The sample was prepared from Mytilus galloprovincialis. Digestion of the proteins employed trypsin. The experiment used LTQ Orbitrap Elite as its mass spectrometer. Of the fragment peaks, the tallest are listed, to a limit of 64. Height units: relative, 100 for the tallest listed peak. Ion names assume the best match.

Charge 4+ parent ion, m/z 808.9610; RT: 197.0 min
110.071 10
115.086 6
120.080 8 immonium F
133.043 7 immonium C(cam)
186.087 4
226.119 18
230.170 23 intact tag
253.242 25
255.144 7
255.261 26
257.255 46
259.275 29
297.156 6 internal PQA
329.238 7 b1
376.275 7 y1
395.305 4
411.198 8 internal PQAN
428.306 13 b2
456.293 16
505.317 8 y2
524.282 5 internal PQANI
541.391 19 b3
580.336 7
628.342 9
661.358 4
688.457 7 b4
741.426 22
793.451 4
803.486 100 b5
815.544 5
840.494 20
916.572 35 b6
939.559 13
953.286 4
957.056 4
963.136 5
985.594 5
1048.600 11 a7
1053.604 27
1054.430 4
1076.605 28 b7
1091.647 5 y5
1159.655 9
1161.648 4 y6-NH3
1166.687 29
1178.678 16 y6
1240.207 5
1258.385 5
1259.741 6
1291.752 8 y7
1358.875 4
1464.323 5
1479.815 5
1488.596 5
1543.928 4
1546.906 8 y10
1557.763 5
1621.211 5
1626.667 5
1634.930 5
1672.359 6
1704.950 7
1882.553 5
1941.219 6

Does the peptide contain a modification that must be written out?
Yes; a TMT 6/10/11-plex tag on the N-terminus, carbamidomethylation on C7, a TMT 6/10/11-plex tag on K20 and a TMT 6/10/11-plex tag on K23.

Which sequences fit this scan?
(+229.16)-VVIFDLC(+57.02)PQANISAALLSNK(+229.16)DEK(+229.16) (99%)

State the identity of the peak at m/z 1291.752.
m/z 1291.752 is y7: the last 7 residues (LSNKDEK), charge 1+.

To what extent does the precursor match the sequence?
The mass error is +0.1 ppm, as the calculated m/z is 808.9609.